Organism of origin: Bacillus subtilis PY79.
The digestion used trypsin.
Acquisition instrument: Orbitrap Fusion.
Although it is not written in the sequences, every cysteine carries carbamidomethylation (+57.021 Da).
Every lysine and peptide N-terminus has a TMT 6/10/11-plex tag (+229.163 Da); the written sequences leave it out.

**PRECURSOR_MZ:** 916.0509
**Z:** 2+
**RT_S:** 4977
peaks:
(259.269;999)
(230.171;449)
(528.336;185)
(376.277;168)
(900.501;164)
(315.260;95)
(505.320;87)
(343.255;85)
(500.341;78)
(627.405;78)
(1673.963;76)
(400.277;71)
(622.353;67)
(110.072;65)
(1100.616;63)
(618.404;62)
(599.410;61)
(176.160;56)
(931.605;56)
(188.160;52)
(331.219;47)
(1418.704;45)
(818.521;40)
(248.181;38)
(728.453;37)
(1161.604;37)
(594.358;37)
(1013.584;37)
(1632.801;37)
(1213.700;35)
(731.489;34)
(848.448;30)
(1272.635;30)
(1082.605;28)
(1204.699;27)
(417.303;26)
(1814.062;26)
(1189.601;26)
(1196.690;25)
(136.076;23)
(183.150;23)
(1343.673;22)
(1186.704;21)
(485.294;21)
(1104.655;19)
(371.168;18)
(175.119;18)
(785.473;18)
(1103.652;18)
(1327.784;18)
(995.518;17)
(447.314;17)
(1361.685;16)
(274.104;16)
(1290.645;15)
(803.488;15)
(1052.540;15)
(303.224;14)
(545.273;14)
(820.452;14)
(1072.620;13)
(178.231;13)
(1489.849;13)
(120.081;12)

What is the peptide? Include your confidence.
{"LGQVTGDLSLIEK": 0.99}

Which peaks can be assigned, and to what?
230.171 -> tag ion; 528.336 -> b3; 376.277 -> y1; 900.501 -> b7; 315.260 -> a1; 505.320 -> y2; 343.255 -> b1; 500.341 -> a3; 627.405 -> b4; 400.277 -> b2; 1100.616 -> b9; 618.404 -> y3; 599.410 -> a4; 931.605 -> y6; 818.521 -> y5; 728.453 -> b5; 1013.584 -> b8; 1213.700 -> b10; 731.489 -> y4; 1082.605 -> b9-18; 1204.699 -> y9; 1104.655 -> y8 iso1; 785.473 -> b6; 1103.652 -> y8; 274.104 -> TGD internal; 1072.620 -> a9

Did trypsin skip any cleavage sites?
No missed cleavages.

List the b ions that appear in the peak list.
b1, b2, b3, b4, b5, b6, b7, b8, b9 and b10.

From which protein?
Uncharacterized protein YyaL (yyaL, P37512), residues 558 to 570.